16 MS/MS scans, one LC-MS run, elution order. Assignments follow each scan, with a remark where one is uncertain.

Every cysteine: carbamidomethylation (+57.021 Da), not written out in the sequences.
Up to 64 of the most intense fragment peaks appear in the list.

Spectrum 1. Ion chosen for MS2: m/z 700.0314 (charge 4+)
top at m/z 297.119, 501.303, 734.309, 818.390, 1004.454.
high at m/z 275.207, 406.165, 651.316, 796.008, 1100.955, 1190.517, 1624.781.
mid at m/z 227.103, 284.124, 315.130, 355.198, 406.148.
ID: EGQPSPADEKGNDS(ph)DGEGESDDPEKK (confidence 0.65); alternatively EGQPS(ph)PADEKGNDSDGEGESDDPEKK (confidence 0.25)
The fragments leave the site open.
Protein: Vacuolar protein sorting-associated protein 4B (VPS4B, O75351); Taxon: Homo sapiens
Peak annotations (first sequence): 227.103 [internal-PE], 275.207 [y2], 284.124 [internal-PAD], 297.119 [b3-H2O], 315.130 [b3], 355.198 [internal-PEK], 501.303 [y4], 818.390 [y7], 1004.454 [y9], 1100.955 [y21-H3PO4++], 1190.517 [y11]

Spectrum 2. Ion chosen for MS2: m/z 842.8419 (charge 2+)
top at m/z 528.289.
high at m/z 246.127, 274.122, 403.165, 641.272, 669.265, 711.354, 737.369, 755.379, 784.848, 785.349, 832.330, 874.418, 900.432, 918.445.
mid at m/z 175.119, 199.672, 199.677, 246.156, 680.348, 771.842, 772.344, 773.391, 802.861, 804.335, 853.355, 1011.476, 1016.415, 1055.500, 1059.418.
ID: CLEEHYGTS(ph)PGQAR (confidence 0.95)
Elemental formula: C66H102N21O27PS; Protein: Breast cancer anti-estrogen resistance protein 3 (BCAR3, O75815); Taxon: Homo sapiens
Peak annotations: 175.119 [y1], 246.127 [a2], 246.156 [y2], 274.122 [b2], 403.165 [b3], 528.289 [y5], 641.272 [a5], 669.265 [b5], 755.379 [y8-H3PO4], 804.335 [a6], 832.330 [b6], 853.355 [y8], 918.445 [y9-H3PO4], 1016.415 [y9], 1055.500 [y10-H3PO4], 1059.418 [b9-H3PO4]

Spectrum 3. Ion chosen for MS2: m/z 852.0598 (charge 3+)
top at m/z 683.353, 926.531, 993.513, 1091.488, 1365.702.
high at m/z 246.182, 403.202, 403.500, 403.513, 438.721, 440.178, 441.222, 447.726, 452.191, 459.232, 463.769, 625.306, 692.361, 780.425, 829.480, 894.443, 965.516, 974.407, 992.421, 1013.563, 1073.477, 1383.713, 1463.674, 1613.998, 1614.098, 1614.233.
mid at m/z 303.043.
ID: RSSQPS(ph)PTAVPAS(ph)DSPPTKQEVK (confidence 0.65); alternatively RSSQPS(ph)PTAVPASDS(ph)PPTKQEVK (confidence 0.15)
The fragments leave the site open.
Peak annotations (first sequence): 246.182 [y2], 441.222 [b4-H2O], 447.726 [b9-H3PO4++], 452.191 [b8-H2O++], 459.232 [b4], 463.769 [y8++], 625.306 [b6-H3PO4], 683.353 [y13-H3PO4++], 829.480 [y7], 894.443 [b9-H3PO4], 926.531 [y8], 974.407 [b9-H2O], 992.421 [b9], 993.513 [b10-H3PO4], 1013.563 [y9], 1073.477 [b10-H2O], 1091.488 [b10], 1365.702 [y13-H3PO4], 1463.674 [y13]

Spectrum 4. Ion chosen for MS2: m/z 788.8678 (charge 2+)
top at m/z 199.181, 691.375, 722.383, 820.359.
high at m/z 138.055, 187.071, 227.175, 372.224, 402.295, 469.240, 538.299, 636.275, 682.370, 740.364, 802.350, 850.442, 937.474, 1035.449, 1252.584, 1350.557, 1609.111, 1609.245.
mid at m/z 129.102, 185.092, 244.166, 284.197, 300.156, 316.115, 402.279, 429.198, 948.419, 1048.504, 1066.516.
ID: ILGEESGAPSPS(ph)PQK (confidence 0.99)
Elemental formula: C64H106N17O27P; Protein: Serine/threonine-protein kinase TAO2 (TAOK2, Q9UL54); Taxon: Homo sapiens
Peak annotations: 129.102 [y1-H2O], 185.092 [internal-PS], 187.071 [internal-GE], 199.181 [a2], 227.175 [b2], 284.197 [b3], 300.156 [internal-LGE], 316.115 [internal-GEE], 372.224 [y3], 429.198 [internal-LGEE], 469.240 [y10-H3PO4++], 538.299 [y5-H3PO4], 636.275 [y5], 722.383 [y7-H3PO4], 802.350 [y7-H2O], 820.359 [y7], 850.442 [y9-H3PO4], 937.474 [y10-H3PO4], 948.419 [y9], 1035.449 [y10], 1066.516 [y11-H3PO4], 1252.584 [y13-H3PO4], 1350.557 [y13]

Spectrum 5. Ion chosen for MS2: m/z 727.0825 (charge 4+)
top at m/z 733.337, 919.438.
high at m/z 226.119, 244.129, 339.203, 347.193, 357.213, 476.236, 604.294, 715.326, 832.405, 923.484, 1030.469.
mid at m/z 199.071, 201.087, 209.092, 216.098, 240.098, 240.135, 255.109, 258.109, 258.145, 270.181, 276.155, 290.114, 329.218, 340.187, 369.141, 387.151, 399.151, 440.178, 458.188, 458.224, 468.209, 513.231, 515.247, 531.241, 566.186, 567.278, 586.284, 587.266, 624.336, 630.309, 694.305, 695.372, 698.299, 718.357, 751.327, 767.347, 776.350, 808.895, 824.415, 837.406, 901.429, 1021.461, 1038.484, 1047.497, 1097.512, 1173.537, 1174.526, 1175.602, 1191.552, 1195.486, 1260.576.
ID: DKLPS(ph)TAEVKEDSAYGSQSVEQEAEK (confidence 0.55); alternatively DKLPST(ph)AEVKEDSAYGSQSVEQEAEK (confidence 0.45)
The fragments leave the site open.
Protein: Nuclear factor NF-kappa-B p100 subunit (NFKB2, Q00653); Taxon: Homo sapiens
Peak annotations (first sequence): 201.087 [internal-AE], 216.098 [internal-SQ], 226.119 [b2-H2O], 240.098 [internal-EQ-H2O], 244.129 [b2], 258.109 [internal-EQ], 258.145 [y2-H2O], 276.155 [y2], 329.218 [a3], 339.203 [b3-H2O], 340.187 [b3-NH3], 347.193 [y3], 357.213 [b3], 369.141 [internal-EQE-H2O], 387.151 [internal-EQE], 458.188 [internal-EQEA], 458.224 [y4-H2O], 476.236 [y4], 515.247 [y9-H2O++], 566.186 [internal-PS(ph)TAE], 586.284 [y5-H2O], 587.266 [y5-NH3], 604.294 [y5], 624.336 [b6-H3PO4], 695.372 [b7-H3PO4], 715.326 [y6-H2O], 733.337 [y6], 767.347 [b14-H2O++], 776.350 [b14++], 808.895 [b15-H3PO4++], 824.415 [b8-H3PO4], 832.405 [y7], 837.406 [b16-H3PO4++], 901.429 [y8-H2O], 919.438 [y8], 923.484 [b9-H3PO4], 1021.461 [b9], 1030.469 [y9-NH3], 1047.497 [y9], 1173.537 [y11-H2O], 1174.526 [y11-NH3], 1191.552 [y11]

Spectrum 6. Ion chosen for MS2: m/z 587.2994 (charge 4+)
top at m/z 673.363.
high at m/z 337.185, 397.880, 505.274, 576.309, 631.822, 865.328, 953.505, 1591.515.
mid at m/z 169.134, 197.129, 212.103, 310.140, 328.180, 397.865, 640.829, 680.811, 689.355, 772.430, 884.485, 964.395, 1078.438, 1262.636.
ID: RKELEEVS(ph)PETPVVPATTQR (confidence 0.65); alternatively RKELEEVSPET(ph)PVVPATTQR (confidence 0.20)
The fragments leave the site open.
Protein: Plectin (PLEC, Q15149); Taxon: Homo sapiens
Peak annotations (first sequence): 169.134 [internal-PV-CO], 197.129 [internal-PV], 328.180 [y6-H2O++], 337.185 [y6++], 505.274 [y4], 576.309 [y5], 640.829 [b11-H3PO4++], 673.363 [y6], 680.811 [b11-H2O++], 689.355 [b12-H3PO4++], 772.430 [y7], 884.485 [b7], 953.505 [b8-H3PO4]

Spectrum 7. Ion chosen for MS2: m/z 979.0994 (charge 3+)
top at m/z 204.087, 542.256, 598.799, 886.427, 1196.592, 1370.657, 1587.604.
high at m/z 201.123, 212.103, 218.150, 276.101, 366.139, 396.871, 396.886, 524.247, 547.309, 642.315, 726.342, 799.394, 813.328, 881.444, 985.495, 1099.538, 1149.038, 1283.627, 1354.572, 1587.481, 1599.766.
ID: TPTGNAPSS(ph)ESDIDISSPNVSHDESIAK (confidence 0.35); alternatively TPTGNAPSSES(ph)DIDISSPNVSHDESIAK (confidence 0.30); alternatively TPTGNAPS(ph)SESDIDISSPNVSHDESIAK (confidence 0.20)
The fragments leave the site open.
Protein: Histone acetyltransferase KAT7 (KAT7, O95251); Taxon: Homo sapiens
Peak annotations (first sequence): 201.123 [y2-NH3], 212.103 [internal-PN], 218.150 [y2], 524.247 [b6-H2O], 542.256 [b6], 547.309 [y5], 598.799 [y11++], 642.315 [y12++], 726.342 [b8], 799.394 [y7], 886.427 [y8], 985.495 [y9], 1099.538 [y10], 1196.592 [y11], 1283.627 [y12], 1354.572 [b14-H3PO4], 1370.657 [y13]

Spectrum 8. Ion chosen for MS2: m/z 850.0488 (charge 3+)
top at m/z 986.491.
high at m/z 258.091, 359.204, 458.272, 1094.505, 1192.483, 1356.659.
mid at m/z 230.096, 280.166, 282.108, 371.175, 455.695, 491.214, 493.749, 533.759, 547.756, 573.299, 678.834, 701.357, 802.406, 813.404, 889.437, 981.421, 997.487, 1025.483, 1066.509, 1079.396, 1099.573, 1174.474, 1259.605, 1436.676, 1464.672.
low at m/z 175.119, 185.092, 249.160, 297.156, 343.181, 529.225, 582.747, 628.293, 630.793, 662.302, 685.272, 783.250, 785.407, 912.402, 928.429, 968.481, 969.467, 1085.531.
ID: SPDS(ph)CRPQALPCLPSTQDVPSR (confidence 0.60); alternatively S(ph)PDSCRPQALPCLPSTQDVPSR (confidence 0.35)
The fragments leave the site open.
Protein: Inversin (INVS, Q9Y283); Taxon: Homo sapiens
Peak annotations (first sequence): 175.119 [y1], 185.092 [b2], 230.096 [internal-PC-CO], 258.091 [internal-PC], 282.108 [b3-H2O], 297.156 [internal-PQA], 359.204 [y3], 371.175 [internal-LPC], 455.695 [b8-H3PO4++], 458.272 [y4], 491.214 [b9-H3PO4++], 493.749 [y9++], 529.225 [internal-PSTQD], 547.756 [b10-H3PO4++], 573.299 [y5], 628.293 [internal-PSTQDV], 678.834 [y12++], 685.272 [b6-H3PO4], 701.357 [y6], 783.250 [b6], 802.406 [y7], 889.437 [y8], 968.481 [y9-H2O], 969.467 [y9-NH3], 981.421 [b9-H3PO4], 986.491 [y9], 1079.396 [b9], 1094.505 [b10-H3PO4], 1099.573 [y10], 1174.474 [b10-H2O], 1192.483 [b10], 1259.605 [y11], 1356.659 [y12], 1464.672 [b13-H3PO4]

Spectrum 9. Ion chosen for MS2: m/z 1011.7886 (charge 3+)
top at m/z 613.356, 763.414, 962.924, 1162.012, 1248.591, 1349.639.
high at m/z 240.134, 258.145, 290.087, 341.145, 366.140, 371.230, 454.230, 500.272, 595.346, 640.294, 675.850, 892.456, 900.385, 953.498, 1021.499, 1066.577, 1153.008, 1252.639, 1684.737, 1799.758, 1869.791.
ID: KELELPENIADSSCTGS(ph)TEESEMLKR (confidence 0.60); alternatively KELELPENIADSSCTGST(ph)EESEMLKR (confidence 0.30)
The fragments leave the site open.
Protein: Mitogen-activated protein kinase kinase kinase 8 (MAP3K8, P41279); Taxon: Homo sapiens
Peak annotations (first sequence): 240.134 [b2-H2O], 258.145 [b2], 341.145 [internal-PEN], 371.230 [b3], 454.230 [internal-LPEN], 500.272 [b4], 595.346 [b5-H2O], 613.356 [b5], 640.294 [internal-PENIAD], 763.414 [y6], 892.456 [y7], 953.498 [b8], 1021.499 [y8], 1066.577 [b9], 1162.012 [y21-H3PO4++], 1248.591 [y11-H3PO4], 1252.639 [b11], 1349.639 [y12-H3PO4], 1869.791 [y17-H3PO4]

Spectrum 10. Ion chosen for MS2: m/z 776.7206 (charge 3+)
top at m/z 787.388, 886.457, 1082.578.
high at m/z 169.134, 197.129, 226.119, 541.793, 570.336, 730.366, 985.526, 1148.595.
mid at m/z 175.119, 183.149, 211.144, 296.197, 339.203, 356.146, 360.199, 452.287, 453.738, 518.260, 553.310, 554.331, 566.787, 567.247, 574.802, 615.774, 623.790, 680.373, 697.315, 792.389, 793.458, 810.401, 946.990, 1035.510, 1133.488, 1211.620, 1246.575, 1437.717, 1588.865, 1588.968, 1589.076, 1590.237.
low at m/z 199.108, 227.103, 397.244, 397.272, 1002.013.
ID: LPQLSKGS(ph)PEEPVVGCPLGQR (confidence 0.85); alternatively LPQLS(ph)KGSPEEPVVGCPLGQR (confidence 0.15)
The fragments leave the site open.
Elemental formula: C97H163N28O34PS; Protein: PWWP domain-containing DNA repair factor 3A (PWWP3A, Q2TAK8); Taxon: Homo sapiens
Peak annotations (first sequence): 169.134 [internal-PV-CO], 175.119 [y1], 183.149 [a2], 197.129 [internal-PV], 199.108 [internal-PE-CO], 211.144 [b2], 226.119 [internal-PQ], 227.103 [internal-PE], 296.197 [internal-PVV], 339.203 [b3], 356.146 [internal-PEE], 360.199 [y3], 452.287 [b4], 541.793 [y10++], 553.310 [y5-NH3], 554.331 [internal-PQLSK], 570.336 [y5], 574.802 [b11-H3PO4++], 623.790 [b11++], 730.366 [y6], 787.388 [y7], 793.458 [b8-H3PO4], 886.457 [y8], 985.526 [y9], 1082.578 [y10], 1148.595 [b11-H3PO4], 1211.620 [y11], 1246.575 [b11], 1437.717 [y13]

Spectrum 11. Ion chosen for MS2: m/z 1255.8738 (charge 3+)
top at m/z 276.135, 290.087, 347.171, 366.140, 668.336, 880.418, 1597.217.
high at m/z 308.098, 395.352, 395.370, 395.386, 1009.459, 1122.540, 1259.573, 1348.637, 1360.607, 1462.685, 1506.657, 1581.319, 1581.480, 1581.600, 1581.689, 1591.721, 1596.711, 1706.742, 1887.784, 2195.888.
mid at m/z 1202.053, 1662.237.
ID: FQAEPYGLEDDTRS(ph)LAADDEGGPELEPDYGTATR (confidence 0.60); alternatively FQAEPYGLEDDT(ph)RSLAADDEGGPELEPDYGTATR (confidence 0.30)
The fragments leave the site open.
Protein: Splicing regulator ARVCF (ARVCF, O00192); Taxon: Homo sapiens
Peak annotations (first sequence): 276.135 [b2], 347.171 [b3], 668.336 [y6], 880.418 [y8], 1009.459 [y9], 1122.540 [y10], 1202.053 [y23-H3PO4++], 1259.573 [y24-H3PO4++], 1348.637 [y12], 1462.685 [y14], 1591.721 [y15], 1596.711 [y30-H3PO4++], 1597.217 [y30-H3PO4++ isotope], 1706.742 [y16]

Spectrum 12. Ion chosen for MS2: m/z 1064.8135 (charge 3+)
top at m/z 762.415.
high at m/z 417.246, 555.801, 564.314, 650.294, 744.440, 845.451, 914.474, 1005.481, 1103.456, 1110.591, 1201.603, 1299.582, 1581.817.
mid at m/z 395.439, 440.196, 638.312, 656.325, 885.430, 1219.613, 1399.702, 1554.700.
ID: VSGTLDT(ph)PEKTVDSQGPTPVCT(ph)PTFLER (confidence 0.30); alternatively VS(ph)GTLDTPEKTVDSQGPTPVCT(ph)PTFLER (confidence 0.30); alternatively VSGT(ph)LDTPEKTVDSQGPTPVCT(ph)PTFLER (confidence 0.15); alternatively VSGTLDTPEKTVDS(ph)QGPTPVCT(ph)PTFLER (confidence 0.10)
The fragments leave the site open.
Protein: MKI67 FHA domain-interacting nucleolar phosphoprotein (NIFK, Q9BYG3); Taxon: Homo sapiens
Peak annotations (first sequence): 417.246 [y3], 564.314 [y4], 650.294 [y10++], 656.325 [b7-H3PO4], 762.415 [y6], 845.451 [y7-H3PO4], 1005.481 [y8-H3PO4], 1103.456 [y8], 1201.603 [y10-H3PO4], 1299.582 [y10], 1399.702 [y12-H3PO4], 1554.700 [y13]

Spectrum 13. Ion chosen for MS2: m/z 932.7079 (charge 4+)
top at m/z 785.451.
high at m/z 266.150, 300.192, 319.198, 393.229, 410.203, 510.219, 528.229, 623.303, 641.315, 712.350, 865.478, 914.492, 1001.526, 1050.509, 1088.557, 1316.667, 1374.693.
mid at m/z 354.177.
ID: LVSPPASAAASSPSSS(ph)PSPQPVSELDLSSEPQQLTAK (confidence 0.15); alternatively LVSPPASAAASS(ph)PSSSPSPQPVSELDLSSEPQQLTAK (confidence 0.15); alternatively LVSPPASAAASSPSSSPS(ph)PQPVSELDLSSEPQQLTAK (confidence 0.15)
The fragments leave the site open.
Peak annotations (first sequence): 266.150 [internal-PPA], 300.192 [b3], 319.198 [y3], 354.177 [internal-PQQ], 393.229 [y7++], 410.203 [internal-PSPQ], 641.315 [internal-PVSELD], 785.451 [y7], 865.478 [b10], 914.492 [y8], 1001.526 [y9], 1088.557 [y10], 1316.667 [y12]

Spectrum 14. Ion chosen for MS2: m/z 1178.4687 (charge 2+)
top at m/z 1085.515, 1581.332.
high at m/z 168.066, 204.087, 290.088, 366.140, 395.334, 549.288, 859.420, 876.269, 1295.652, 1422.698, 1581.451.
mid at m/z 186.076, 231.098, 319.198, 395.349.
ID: TEDTDCDGS(ph)PLPEYFTEATK (confidence 0.70); alternatively TEDT(ph)DCDGSPLPEYFTEATK (confidence 0.15)
The fragments leave the site open.
Protein: Tyrosine-protein phosphatase non-receptor type 13 (PTPN13, Q12923); Taxon: Homo sapiens
Peak annotations (first sequence): 231.098 [b2], 319.198 [y3], 549.288 [y5], 859.420 [y7], 876.269 [b8-H2O], 1085.515 [y9], 1295.652 [y11]

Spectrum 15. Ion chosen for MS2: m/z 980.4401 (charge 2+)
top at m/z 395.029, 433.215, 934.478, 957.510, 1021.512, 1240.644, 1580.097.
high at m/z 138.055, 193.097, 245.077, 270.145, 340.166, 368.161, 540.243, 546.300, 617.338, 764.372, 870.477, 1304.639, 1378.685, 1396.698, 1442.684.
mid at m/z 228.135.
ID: SSLNSS(ph)PWSGLM(ox)ALGNSR (confidence 0.60); alternatively SSLNS(ph)SPWSGLM(ox)ALGNSR (confidence 0.10); alternatively S(ph)SLNSSPWSGLM(ox)ALGNSR (confidence 0.10); alternatively SS(ph)LNSSPWSGLM(ox)ALGNSR (confidence 0.05)
The fragments leave the site open.
Protein: Dolichyl-diphosphooligosaccharide--protein glycosyltransferase subunit STT3B (STT3B, Q8TCJ2); Taxon: Homo sapiens
Peak annotations (first sequence): 270.145 [b3-H2O], 433.215 [y4], 546.300 [y5], 617.338 [y6], 764.372 [y7], 870.477 [y9-CH4SO], 934.478 [y9], 957.510 [y10-CH4SO], 1021.512 [y10], 1240.644 [y12-CH4SO], 1304.639 [y12]

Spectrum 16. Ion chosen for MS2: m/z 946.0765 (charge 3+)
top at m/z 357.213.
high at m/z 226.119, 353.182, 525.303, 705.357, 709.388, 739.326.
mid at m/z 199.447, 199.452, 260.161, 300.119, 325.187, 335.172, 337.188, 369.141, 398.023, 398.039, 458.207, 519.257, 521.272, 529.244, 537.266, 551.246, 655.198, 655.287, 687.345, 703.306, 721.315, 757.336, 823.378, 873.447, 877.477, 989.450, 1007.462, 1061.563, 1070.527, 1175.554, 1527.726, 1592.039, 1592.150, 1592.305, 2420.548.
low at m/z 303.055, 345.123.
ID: STS(ph)PSDSLPCSLAGS(ph)PAPSPAPSPAPAGL (confidence 0.45); alternatively STSPS(ph)DSLPCSLAGS(ph)PAPSPAPSPAPAGL (confidence 0.10); alternatively STS(ph)PSDSLPCS(ph)LAGSPAPSPAPSPAPAGL (confidence 0.10); alternatively S(ph)TSPSDSLPCSLAGS(ph)PAPSPAPSPAPAGL (confidence 0.10)
The fragments leave the site open.
Peak annotations (first sequence): 226.119 [internal-PAG], 260.161 [y3], 300.119 [internal-PSD], 337.188 [internal-PAPA], 345.123 [internal-PCS], 353.182 [internal-PAPS], 357.213 [y4], 458.207 [internal-SLPC], 521.272 [internal-PAPSPA], 525.303 [y6], 529.244 [internal-PCSLA], 537.266 [internal-PSPAPS], 655.198 [b6], 709.388 [y8], 757.336 [b8-H3PO4], 877.477 [y10], 1061.563 [y12]

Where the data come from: Derived from Homo sapiens. The study examines how the DNA double strand break inducer etoposide changes phosphorylation of the NF-kB subunit RelA and its binding partners over time in U2OS cells. HA-RelA was immunoprecipitated from cells treated with etoposide for 30, 60 or 120 min or with DMSO vehicle, with three biological replicates each. Phosphopeptides were then quantified label-free. HA-RelA U2OS lysates; anti-HA magnetic bead IP, RapiGest elution, trypsin digestion, TiO2 phosphopeptide enrichment; nanoLC C18 80 min gradient on Q Exactive HF, DDA top 10. Sample details: strain: U2OS; material: cells; genotype: stable HA-RelA expression; treatment: vehicle (DMSO); dose: 0.1% DMSO; time: 120 min; medium: DMEM with 10% FBS; extract: anti-HA RelA immunoprecipitation, TiO2 phosphopeptide enrichment. The proteins underwent trypsin digestion. For these measurements the instrument was Q Exactive HF and fragmentation was done by HCD.